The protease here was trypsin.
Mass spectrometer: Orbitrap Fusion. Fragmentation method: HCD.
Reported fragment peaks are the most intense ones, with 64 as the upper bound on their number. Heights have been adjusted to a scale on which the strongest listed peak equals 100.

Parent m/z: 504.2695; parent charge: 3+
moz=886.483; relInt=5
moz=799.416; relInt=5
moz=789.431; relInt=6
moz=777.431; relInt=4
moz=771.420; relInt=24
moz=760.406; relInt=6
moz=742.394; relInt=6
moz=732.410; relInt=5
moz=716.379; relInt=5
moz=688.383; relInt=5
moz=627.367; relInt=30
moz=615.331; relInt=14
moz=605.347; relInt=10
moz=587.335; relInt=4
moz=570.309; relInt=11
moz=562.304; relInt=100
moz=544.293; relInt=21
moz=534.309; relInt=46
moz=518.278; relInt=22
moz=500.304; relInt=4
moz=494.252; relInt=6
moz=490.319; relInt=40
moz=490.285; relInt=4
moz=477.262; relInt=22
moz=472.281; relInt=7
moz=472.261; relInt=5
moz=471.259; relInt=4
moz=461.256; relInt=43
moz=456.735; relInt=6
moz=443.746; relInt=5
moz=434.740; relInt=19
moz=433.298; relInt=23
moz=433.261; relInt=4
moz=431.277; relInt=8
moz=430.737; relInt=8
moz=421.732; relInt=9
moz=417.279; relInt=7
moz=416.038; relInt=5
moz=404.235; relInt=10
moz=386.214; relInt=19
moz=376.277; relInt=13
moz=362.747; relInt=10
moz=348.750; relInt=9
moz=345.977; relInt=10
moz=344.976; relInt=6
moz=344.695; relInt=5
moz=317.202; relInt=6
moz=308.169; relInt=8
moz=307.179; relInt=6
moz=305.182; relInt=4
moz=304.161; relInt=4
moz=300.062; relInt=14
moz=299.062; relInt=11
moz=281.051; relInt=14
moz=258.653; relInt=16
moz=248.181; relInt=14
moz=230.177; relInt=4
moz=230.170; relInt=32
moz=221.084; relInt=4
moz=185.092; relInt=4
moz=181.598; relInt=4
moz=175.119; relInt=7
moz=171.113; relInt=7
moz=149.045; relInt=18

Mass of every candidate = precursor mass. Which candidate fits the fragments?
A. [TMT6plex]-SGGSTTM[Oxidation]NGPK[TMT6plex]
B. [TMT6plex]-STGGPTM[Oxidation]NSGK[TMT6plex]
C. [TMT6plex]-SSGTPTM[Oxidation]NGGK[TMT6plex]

(C)
b and y ions matched: 3 for A, 3 for B and 8 for C.

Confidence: 99%
Labelled peaks: whole tag 230.170, b1 317.202, y1 376.277, b2 404.235, a3 433.261, y2 433.298, b3 461.256, y3 490.319, a4 534.309, b4-H2O 544.293, b4 562.304, y4-NH3 587.335, a6 732.410, b6-H2O 742.394, b6 760.406